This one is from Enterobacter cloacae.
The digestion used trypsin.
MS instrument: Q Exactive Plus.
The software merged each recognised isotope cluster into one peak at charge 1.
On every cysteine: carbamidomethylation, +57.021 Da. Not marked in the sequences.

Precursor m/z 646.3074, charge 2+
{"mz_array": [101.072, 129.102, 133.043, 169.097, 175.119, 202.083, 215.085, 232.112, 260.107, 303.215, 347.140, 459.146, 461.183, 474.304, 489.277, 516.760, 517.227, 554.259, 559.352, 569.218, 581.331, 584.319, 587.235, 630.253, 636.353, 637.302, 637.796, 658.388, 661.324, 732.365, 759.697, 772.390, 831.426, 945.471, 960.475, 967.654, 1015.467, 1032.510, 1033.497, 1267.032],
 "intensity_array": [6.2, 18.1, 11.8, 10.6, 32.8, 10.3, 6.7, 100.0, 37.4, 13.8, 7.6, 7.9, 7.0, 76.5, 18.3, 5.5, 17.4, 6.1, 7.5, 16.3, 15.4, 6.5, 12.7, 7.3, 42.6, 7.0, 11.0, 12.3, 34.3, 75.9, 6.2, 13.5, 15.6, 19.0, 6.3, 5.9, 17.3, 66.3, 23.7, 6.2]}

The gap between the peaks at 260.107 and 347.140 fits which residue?
The distance between the peaks is 87.033, which fits the residue mass of serine (S), 87.032.

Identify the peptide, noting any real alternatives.
CVSNVAGDGEKR
Conf.: firm

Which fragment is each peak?
a2 at 232.112 | y7 at 732.365 | y10 at 1032.510 | b2 at 260.107 | y6 at 661.324 | y1 at 175.119 | y9 at 945.471 | y4 at 489.277 | y2 at 303.215 | a1 at 133.043 | precursor-NH3²⁺ at 637.796 | internal SN at 202.083 | b3 at 347.140 | precursor-H2O²⁺ at 637.302 | b4 at 461.183 | y10²⁺ at 516.760

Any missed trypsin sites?
1 (after K11).